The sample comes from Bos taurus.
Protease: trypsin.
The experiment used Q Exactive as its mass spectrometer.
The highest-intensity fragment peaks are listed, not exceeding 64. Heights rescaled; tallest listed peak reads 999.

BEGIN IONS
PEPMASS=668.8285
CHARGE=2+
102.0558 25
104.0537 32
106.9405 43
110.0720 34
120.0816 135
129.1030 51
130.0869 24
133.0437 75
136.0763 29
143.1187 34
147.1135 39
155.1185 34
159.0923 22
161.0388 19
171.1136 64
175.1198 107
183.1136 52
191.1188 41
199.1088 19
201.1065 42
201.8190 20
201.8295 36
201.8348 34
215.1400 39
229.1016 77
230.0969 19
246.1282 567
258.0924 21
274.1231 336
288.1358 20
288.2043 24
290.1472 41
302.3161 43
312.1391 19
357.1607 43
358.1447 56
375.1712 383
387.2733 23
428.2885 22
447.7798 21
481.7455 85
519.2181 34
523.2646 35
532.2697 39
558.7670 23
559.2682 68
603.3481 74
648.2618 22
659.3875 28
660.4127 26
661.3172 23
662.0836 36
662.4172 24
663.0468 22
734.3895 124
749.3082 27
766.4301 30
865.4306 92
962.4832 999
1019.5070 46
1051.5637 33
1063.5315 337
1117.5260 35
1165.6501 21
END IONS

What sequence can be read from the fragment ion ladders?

The precursor at m/z 668.8285 with charge 2+ has a neutral mass of 1335.642 Da.

We read the y series from the C-terminus, starting from water plus a proton (19.018):
y1 175.1198: +156.1020 = R
y2 288.2043: +113.0845 = L/I
y3 387.2733: +99.0690 = V
y5 603.3481: +216.0748 = a gap that may be D + T, or E + S (this step gives no order)
y6 734.3895: +131.0414 = M
y7 865.4306: +131.0411 = M
y8 962.4832: +97.0526 = P
y9 1063.5315: +101.0483 = T
Remaining mass between the last y ion and MH+: 273.12 = a gap that may be C(+57.02) + L/I, or S + W (this step gives no order)

Reading the b ions from the N-terminus, with a proton (1.007) as the start:
b2 274.1231: +273.1158 = a gap that may be C(+57.02) + L/I, or S + W (this step gives no order)
b3 375.1712: +101.0481 = T

Partial sequence: <273.1158>TPMM<216.0748>VLR. L = Leu or Ile.

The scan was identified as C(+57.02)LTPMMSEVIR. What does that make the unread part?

273.1158: C(+57.02)L, 273.115 by calculation
216.0748: SE, 216.075 by calculation
The whole peptide comes to 1335.635 Da, against 1335.642 measured.

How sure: 0.99
Explained peaks: 102.0558 is imm(E), 104.0537 is imm(M), 133.0437 is a1, 171.1136 is internal TP-CO, 175.1198 is y1, 199.1088 is internal TP, 201.1065 is internal PM-CO, 215.1400 is internal LT, 229.1016 is internal PM, 246.1282 is a2, 274.1231 is b2, 288.2043 is y2, 357.1607 is b3-H2O, 375.1712 is b3, 387.2733 is y3, 481.7455 is y8++, 523.2646 is y9-H2O++, 532.2697 is y9++, 603.3481 is y5, 734.3895 is y6, 865.4306 is y7, 962.4832 is y8, 1063.5315 is y9